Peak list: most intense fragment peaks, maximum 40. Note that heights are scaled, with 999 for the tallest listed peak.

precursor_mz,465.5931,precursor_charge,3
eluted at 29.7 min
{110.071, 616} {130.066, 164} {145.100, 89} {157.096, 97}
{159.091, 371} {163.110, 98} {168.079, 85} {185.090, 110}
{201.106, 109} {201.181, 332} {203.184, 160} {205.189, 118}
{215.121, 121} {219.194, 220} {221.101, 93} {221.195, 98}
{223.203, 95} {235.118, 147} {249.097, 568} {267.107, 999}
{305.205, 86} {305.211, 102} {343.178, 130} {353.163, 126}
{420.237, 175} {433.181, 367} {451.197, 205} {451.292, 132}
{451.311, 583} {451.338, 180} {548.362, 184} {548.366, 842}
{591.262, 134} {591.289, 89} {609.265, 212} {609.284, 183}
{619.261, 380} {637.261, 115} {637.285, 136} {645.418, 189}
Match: (ac)-SHPSWLPPK(itraq8), 99%
Elemental formula: C59[13C]7H99N16[15N]O16; Calculated monoisotopic mass: 1393.7661 Da; Precursor error: -6.2 ppm; Intensity explained: 62%; Cleavages seen: 6 of 8; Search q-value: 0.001; Protein's organism: Felis catus; Order taken from the database: S1-H2, P3-S4
Peak assignments: imm. H (110.071), int. PS-CO (157.096), imm. W (159.091), int. PS (185.090), int. HP (235.118), b2-H2O (249.097), b2 (267.107), cleaved tag (305.211), b4-H2O (433.181), b4 (451.197), y1 (451.311), y2 (548.366), b5-H2O (619.261), b5 (637.261), y3 (645.418)

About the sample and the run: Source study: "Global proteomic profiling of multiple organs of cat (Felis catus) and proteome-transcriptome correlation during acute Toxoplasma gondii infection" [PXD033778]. The biological material was derived from Felis catus. Sample details: time: 7 days post-infection. Peptides were produced with trypsin as the protease. Data acquired on TripleTOF 5600.